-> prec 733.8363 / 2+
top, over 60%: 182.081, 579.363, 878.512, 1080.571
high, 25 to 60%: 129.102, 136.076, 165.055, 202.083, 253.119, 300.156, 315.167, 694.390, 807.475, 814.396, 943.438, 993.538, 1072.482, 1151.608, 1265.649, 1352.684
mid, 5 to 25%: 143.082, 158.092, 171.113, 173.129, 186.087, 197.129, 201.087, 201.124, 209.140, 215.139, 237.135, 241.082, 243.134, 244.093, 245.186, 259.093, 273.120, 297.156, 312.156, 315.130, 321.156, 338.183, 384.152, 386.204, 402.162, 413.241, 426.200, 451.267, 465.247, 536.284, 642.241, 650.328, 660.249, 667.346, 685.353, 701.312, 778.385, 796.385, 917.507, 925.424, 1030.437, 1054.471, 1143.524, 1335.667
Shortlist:
1. IGEIGGSAEEEAAAY, probability 99%
Elemental formula: C62H95N15O26; Calculated monoisotopic mass: 1465.6573 Da; Matched intensity: 35%; Backbone bonds with an ion: 10 of 14; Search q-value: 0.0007; Source protein: Succinate--CoA ligase [ADP/GDP-forming] subunit alpha, mitochondrial (sucl-1, P53596); Species: Caenorhabditis elegans
Marked peaks: 182.081 y1; 1072.482 b11; 943.438 b10; 136.076 Imm-Y; 300.156 b3; 253.119 y2; 202.083 GGS internal; 814.396 b9; 315.167 IGGS internal; 171.113 b2; 273.120 GGSA internal; 413.241 b4; 925.424 b10-H2O; 1143.524 b12; 685.353 b8; 1054.471 b11-H2O; 667.346 b8-H2O; 796.385 b9-H2O

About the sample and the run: Sampled organism(s): Caenorhabditis elegans. Recorded for this sample: strain: syp-4::ha(ie29); gfp::cosa-1(meIs8); genotype: HA-tagged SYP-4, GFP-tagged COSA-1; material: meiotic nuclei from germline; time: young adult (48 hours after L1); medium: peptone-enriched nematode growth medium with E. coli OP50; treatment: bait: anti-HA antibody (SYP-4::HA); extract: anti-HA immunoprecipitation, in-gel digestion. For digestion, chymotrypsin was used.